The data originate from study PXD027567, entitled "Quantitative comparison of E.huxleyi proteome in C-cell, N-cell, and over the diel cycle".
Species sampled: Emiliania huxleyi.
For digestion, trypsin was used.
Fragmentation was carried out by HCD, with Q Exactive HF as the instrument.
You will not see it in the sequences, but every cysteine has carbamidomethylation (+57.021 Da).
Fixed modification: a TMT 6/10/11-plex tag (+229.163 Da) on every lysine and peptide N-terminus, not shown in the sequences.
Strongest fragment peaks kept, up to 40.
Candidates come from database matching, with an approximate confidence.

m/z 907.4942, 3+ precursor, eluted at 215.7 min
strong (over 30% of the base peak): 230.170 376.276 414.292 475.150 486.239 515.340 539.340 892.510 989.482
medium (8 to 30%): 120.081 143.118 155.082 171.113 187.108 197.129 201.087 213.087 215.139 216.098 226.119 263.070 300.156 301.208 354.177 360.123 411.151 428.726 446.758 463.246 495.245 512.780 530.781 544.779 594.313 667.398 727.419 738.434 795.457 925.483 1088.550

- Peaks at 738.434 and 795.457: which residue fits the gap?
  Between the peaks lies a gap of 57.023, matching glycine (G), for which the residue mass is 57.021.

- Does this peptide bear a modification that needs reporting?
  Affirmative: oxidation on M6.

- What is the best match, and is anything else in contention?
  1. ALTPDM[Oxidation]DVVAEISQLPGAQYK: 99%

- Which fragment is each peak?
  515.34 b3+, 892.51 y6+, 376.28 y1+, 230.17 whole tag, 475.15 internal-PDM[Oxidation]D, 989.48 b7+, 539.34 y2+, 414.29 b2+, 446.76 y6++, 155.08 internal-PG, 201.09 internal-AE, 301.21 b1+, 171.11 internal-VA, 226.12 internal-PGA, 216.10 internal-SQ, 727.42 b5+, 1088.55 b8+, 667.40 y3+, 360.12 internal-PDM[Oxidation], 197.13 internal-LT-H2O, 263.07 internal-DM[Oxidation], 354.18 internal-PGAQ, 215.14 internal-LT, 143.12 internal-VA-CO, 213.09 internal-PD, 300.16 internal-VAE, 795.46 y5+, 925.48 b7-CH4SO+, 738.43 y4+

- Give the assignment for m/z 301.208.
  That peak, m/z 301.208, is b1+: the first residue (A), charge 1+.

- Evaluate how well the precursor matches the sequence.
  m/z calculated: 907.4909. Resulting error: +3.7 ppm.